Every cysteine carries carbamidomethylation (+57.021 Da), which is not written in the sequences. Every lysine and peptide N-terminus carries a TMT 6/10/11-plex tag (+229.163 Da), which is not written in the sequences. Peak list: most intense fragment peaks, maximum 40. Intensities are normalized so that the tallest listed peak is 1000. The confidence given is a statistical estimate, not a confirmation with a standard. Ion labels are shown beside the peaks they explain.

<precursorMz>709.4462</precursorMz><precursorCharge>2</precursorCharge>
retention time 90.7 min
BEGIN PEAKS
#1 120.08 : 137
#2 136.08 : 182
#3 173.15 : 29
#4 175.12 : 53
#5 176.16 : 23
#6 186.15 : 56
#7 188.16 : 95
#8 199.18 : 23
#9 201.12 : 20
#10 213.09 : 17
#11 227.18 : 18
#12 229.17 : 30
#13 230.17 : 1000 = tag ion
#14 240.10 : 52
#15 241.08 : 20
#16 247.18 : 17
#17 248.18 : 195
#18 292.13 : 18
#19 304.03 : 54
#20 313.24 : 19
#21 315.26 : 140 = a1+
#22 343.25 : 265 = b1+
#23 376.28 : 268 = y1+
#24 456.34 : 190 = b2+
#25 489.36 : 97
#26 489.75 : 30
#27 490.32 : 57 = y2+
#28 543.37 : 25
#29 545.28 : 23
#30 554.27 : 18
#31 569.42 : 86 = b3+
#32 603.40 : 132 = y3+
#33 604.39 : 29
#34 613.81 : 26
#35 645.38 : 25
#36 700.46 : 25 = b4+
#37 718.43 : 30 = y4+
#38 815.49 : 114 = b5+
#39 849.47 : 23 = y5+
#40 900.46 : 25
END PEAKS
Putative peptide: ILLMDLNK (very strong)
Mods: only the fixed ones; Formula: C59[13C]8H118N12[15N]2O16S; Monoisotopic mass: 1416.8780 Da; Precursor mass error: -0.1 ppm; Matched intensity: 63%; Bond coverage: 7 of 7; Organism: Mus musculus

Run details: The sample under study is from Mus musculus. The digest was prepared with trypsin. These spectra were measured on Q Exactive HF.